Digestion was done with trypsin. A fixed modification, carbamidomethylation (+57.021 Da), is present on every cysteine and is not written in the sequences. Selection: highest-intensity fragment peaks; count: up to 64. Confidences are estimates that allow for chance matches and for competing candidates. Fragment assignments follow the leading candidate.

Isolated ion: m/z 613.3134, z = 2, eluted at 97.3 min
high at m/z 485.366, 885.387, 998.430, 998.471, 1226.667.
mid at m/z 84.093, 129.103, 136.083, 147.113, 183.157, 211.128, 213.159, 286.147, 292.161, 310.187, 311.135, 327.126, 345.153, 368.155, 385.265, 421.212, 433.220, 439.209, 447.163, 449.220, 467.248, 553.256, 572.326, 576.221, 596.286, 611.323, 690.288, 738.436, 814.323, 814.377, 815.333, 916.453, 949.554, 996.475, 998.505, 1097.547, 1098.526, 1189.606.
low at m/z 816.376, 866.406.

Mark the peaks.
y1 at 147.11, y4 at 553.26, y7 at 885.39, y8 at 998.47, y9 at 1097.55, b5 at 572.33, b8 at 916.45, y1-H2O at 129.10, y3-H2O at 421.21

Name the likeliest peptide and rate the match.
KVLACTNEYK [0.99]

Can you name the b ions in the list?
b5 and b8.

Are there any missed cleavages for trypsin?
Yes, 1: after K1.

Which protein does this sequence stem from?
ATP synthase gamma chain (atpG, P56082, Helicobacter pylori), residues 106 to 115.

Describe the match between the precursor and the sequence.
The theoretical m/z is 613.3159, which gives an error of -4.1 ppm.